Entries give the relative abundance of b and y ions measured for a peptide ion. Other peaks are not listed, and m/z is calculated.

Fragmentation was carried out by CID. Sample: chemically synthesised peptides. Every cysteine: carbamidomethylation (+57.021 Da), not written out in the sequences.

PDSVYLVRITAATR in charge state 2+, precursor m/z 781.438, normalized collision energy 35
1464.82[1%] y13|1387.76[2%] b13|1349.79[1%] y12|1286.71[1%] b12|1262.76[1%] y11|1215.67[1%] b11|1163.69[1%] y10|1144.64[1%] b10|
1043.59[1%] b9|1000.63[1%] y9|930.50[1%] b8|887.54[1%] y8|788.47[1%] y7|774.40[1%] b7|732.91[1%] y13^2+|694.38[1%] b13^2+|
675.40[100%] y12^2+|643.86[1%] b12^2+|632.37[4%] y6|631.88[1%] y11^2+|608.34[1%] b11^2+|582.35[1%] y10^2+|572.82[1%] b10^2+|562.25[1%] b5|
522.30[1%] b9^2+|519.29[2%] y5|500.82[1%] y9^2+|465.76[1%] b8^2+|444.27[1%] y8^2+|418.24[1%] y4|399.19[1%] b4|394.74[1%] y7^2+|
347.20[1%] y3|300.12[1%] b3|276.17[1%] y2

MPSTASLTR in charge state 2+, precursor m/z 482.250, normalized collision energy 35
832.45[46%] y8|789.38[1%] b8|735.40[47%] y7|688.33[1%] b7|648.37[15%] y6|575.25[1%] b6|547.32[20%] y5|488.22[1%] b5|
476.28[20%] y4|417.18[100%] b4|416.73[100%] y8^2+|389.25[5%] y3|368.20[3%] y7^2+|316.13[8%] b3|276.17[3%] y2|274.16[1%] y5^2+|
229.10[11%] b2|175.12[1%] y1

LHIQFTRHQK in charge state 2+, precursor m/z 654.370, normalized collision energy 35
1161.63[6%] b9|1057.59[67%] y8|1033.57[32%] b8|944.51[62%] y7|896.51[28%] b7|816.45[30%] y6|740.41[7%] b6|669.38[19%] y5|
639.36[19%] b5|597.83[43%] y9^2+|581.32[100%] b9^2+|568.33[21%] y4|529.30[26%] y8^2+|517.29[8%] b8^2+|492.29[10%] b4|472.76[2%] y7^2+|
448.76[2%] b7^2+|412.23[10%] y3|370.71[3%] b6^2+|364.23[41%] b3|275.17[5%] y2|251.15[69%] b2

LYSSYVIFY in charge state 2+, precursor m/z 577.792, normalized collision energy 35
1041.49[3%] y8|973.50[100%] b8|878.43[5%] y7|826.43[53%] b7|791.40[8%] y6|713.35[63%] b6|704.37[5%] y5|614.28[16%] b5|
541.30[58%] y4|451.22[54%] b4|442.23[95%] y3|364.19[4%] b3|329.15[52%] y2|277.15[3%] b2|182.08[54%] y1

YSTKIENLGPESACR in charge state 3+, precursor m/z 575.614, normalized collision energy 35
1245.59[1%] y11|1232.62[1%] b11|1103.57[1%] b10|1006.52[33%] b9|1003.46[6%] y9|949.50[21%] b8|889.42[1%] y8|836.41[11%] b7|
781.39[10%] y14^2+|776.34[37%] y7|775.86[3%] b14^2+|737.87[30%] y13^2+|722.37[20%] b6|719.31[75%] y6|695.85[3%] b13^2+|687.35[7%] y12^2+|
660.33[11%] b12^2+|623.30[6%] y11^2+|622.26[11%] y5|616.81[14%] b11^2+|593.33[9%] b5|566.76[51%] y10^2+|503.76[33%] b9^2+|502.23[12%] y9^2+|
493.22[40%] y4|480.25[10%] b4|475.25[18%] b8^2+|418.71[2%] b7^2+|406.19[17%] y3|388.67[32%] y7^2+|361.69[7%] b6^2+|360.16[100%] y6^2+|
352.15[1%] b3|335.15[6%] y2|311.63[2%] y5^2+|297.17[2%] b5^2+|251.10[6%] b2|203.60[1%] y3^2+|175.12[3%] y1|168.08[1%] y2^2+

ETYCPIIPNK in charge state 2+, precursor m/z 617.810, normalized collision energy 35
1105.57[1%] y9|1088.51[2%] b9|1004.52[4%] y8|974.47[1%] b8|877.41[39%] b7|841.46[7%] y7|764.33[3%] b6|681.43[35%] y6|
584.38[3%] y5|554.19[7%] b4|553.29[1%] y9^2+|502.77[8%] y8^2+|471.29[13%] y4|421.23[4%] y7^2+|394.16[2%] b3|358.21[100%] y3|
341.22[4%] y6^2+|261.16[2%] y2|231.10[1%] b2

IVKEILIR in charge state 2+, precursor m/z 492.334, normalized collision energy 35
870.58[2%] y7|809.55[4%] b7|771.51[50%] y6|696.47[4%] b6|643.41[45%] y5|583.38[3%] b5|514.37[18%] y4|470.30[9%] b4|
435.79[15%] y7^2+|405.28[1%] b7^2+|401.29[9%] y3|386.26[100%] y6^2+|348.74[1%] b6^2+|341.25[2%] b3|322.21[1%] y5^2+|292.19[1%] b5^2+|
288.20[5%] y2|213.16[7%] b2|175.12[4%] y1

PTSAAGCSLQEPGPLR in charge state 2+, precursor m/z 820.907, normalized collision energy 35
1543.75[1%] y15|1466.69[5%] b15|1442.71[5%] y14|1355.67[7%] y13|1353.61[1%] b14|1284.64[23%] y12|1256.56[2%] b13|1213.60[50%] y11|
1199.54[2%] b12|1156.58[18%] y10|1102.48[44%] b11|996.55[28%] y9|973.44[16%] b10|909.52[11%] y8|845.38[5%] b9|796.43[26%] y7|
772.38[5%] y15^2+|732.30[3%] b8|721.86[7%] y14^2+|678.34[3%] y13^2+|668.37[34%] y6|645.27[5%] b7|642.82[4%] y12^2+|607.30[1%] y11^2+|
578.79[1%] y10^2+|539.33[100%] y5|485.24[2%] b6|455.26[1%] y8^2+|442.28[3%] y4|428.21[4%] b5|385.26[3%] y3|357.18[3%] b4|
288.20[1%] y2|286.14[1%] b3

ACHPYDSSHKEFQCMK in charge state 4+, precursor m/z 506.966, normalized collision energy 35
1107.51[1%] y8|1055.40[1%] b9|977.41[1%] y15^2+|970.45[1%] y7|918.34[1%] b8|897.39[1%] y14^2+|874.35[1%] b14^2+|842.35[7%] y6|
831.31[1%] b7|828.86[21%] y13^2+|794.34[1%] b13^2+|780.33[8%] y12^2+|744.28[10%] b6|730.31[1%] b12^2+|713.31[5%] y5|698.80[23%] y11^2+|
651.94[32%] y15^3+|641.29[16%] y10^2+|629.25[3%] b5|626.92[3%] b15^3+|597.77[9%] y9^2+|583.24[2%] b14^3+|566.24[7%] y4|554.26[20%] y8^2+|
552.91[100%] y13^3+|529.89[1%] b13^3+|528.20[1%] b9^2+|487.21[6%] b12^3+|485.73[13%] y7^2+|466.20[3%] y11^3+|466.19[3%] b4|438.18[7%] b11^3+|
438.18[7%] y3|427.86[30%] y10^3+|416.16[5%] b7^2+|398.85[4%] y9^3+|395.17[4%] b10^3+|372.64[9%] b6^2+|369.84[10%] y8^3+|369.13[17%] b3|
357.16[2%] y5^2+|352.47[1%] b9^3+|324.15[1%] y7^3+|315.13[1%] b5^2+|278.15[4%] y2|232.08[8%] b2|185.07[2%] b3^2+|147.11[1%] y1

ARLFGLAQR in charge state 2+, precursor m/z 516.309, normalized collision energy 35
960.57[1%] y8|857.50[54%] b8|804.47[100%] y7|729.44[52%] b7|691.39[77%] y6|658.40[49%] b6|545.32[26%] b5|544.32[69%] y5|
488.30[19%] b4|487.30[19%] y4|480.79[13%] y8^2+|429.25[3%] b8^2+|374.21[22%] y3|365.22[4%] b7^2+|346.20[1%] y6^2+|341.23[8%] b3|
329.71[1%] b6^2+|303.18[7%] y2|273.16[1%] b5^2+|244.15[1%] y4^2+|228.15[24%] b2|175.12[31%] y1

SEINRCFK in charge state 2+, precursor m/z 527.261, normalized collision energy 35
966.48[1%] y7|907.41[43%] b7|837.44[27%] y6|760.34[17%] b6|724.36[36%] y5|610.31[9%] y4|600.31[10%] b5|483.74[11%] y7^2+|
454.21[9%] y3|454.21[9%] b7^2+|444.21[1%] b4|419.22[100%] y6^2+|380.67[1%] b6^2+|362.68[6%] y5^2+|330.17[2%] b3|305.66[1%] y4^2+|
300.66[1%] b5^2+|294.18[6%] y2|217.08[22%] b2

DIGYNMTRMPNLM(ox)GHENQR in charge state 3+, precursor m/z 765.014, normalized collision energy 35
1610.71[1%] b14|1553.69[1%] b13|1406.66[2%] b12|1342.60[1%] y11|1293.57[5%] b11|1211.56[5%] y10|1179.53[2%] b10|1114.51[5%] y9|
1089.50[2%] y18^2+|1082.48[20%] b9|1059.96[6%] b18^2+|1004.45[16%] y16^2+|951.44[12%] b8|938.91[15%] b16^2+|922.92[100%] y15^2+|887.38[19%] y7|
874.39[9%] b15^2+|865.90[45%] y14^2+|805.86[6%] b14^2+|800.38[37%] y13^2+|795.33[9%] b7|777.35[5%] b13^2+|749.85[33%] y12^2+|740.34[51%] y6|
703.83[14%] b12^2+|694.29[15%] b6|683.32[34%] y5|671.80[17%] y11^2+|647.29[10%] b11^2+|606.28[27%] y10^2+|590.27[6%] b10^2+|563.25[5%] b5|
546.26[14%] y4|541.74[3%] b9^2+|500.74[11%] y8^2+|476.22[4%] b8^2+|449.20[5%] b4|444.19[4%] y7^2+|417.22[10%] y3|370.68[4%] y6^2+|
342.16[6%] y5^2+|303.18[3%] y2|286.14[8%] b3|229.12[5%] b2

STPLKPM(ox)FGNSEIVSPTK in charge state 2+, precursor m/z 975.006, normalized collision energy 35
1861.97[1%] y17|1802.90[1%] b17|1760.93[1%] y16|1701.85[1%] b16|1663.87[1%] y15|1604.80[6%] b15|1550.79[4%] y14|1517.77[6%] b14|
1422.69[100%] y13|1418.70[2%] b13|1325.64[2%] y12|1305.61[2%] b12|1178.61[4%] y11|1176.57[1%] b11|1089.54[1%] b10|1031.54[6%] y10|
931.49[6%] y17^2+|918.48[2%] b8|880.97[83%] y16^2+|860.47[3%] y8|851.43[1%] b16^2+|832.44[4%] y15^2+|775.90[19%] y14^2+|773.44[1%] y7|
771.41[2%] b7|759.39[1%] b14^2+|711.85[4%] y13^2+|663.32[1%] y12^2+|653.31[1%] b12^2+|644.40[3%] y6|624.37[1%] b6|545.27[1%] b10^2+|
531.31[4%] y5|527.32[2%] b5|516.27[1%] y10^2+|488.25[1%] b9^2+|432.25[9%] y4|399.22[6%] b4|345.21[8%] y3|286.14[1%] b3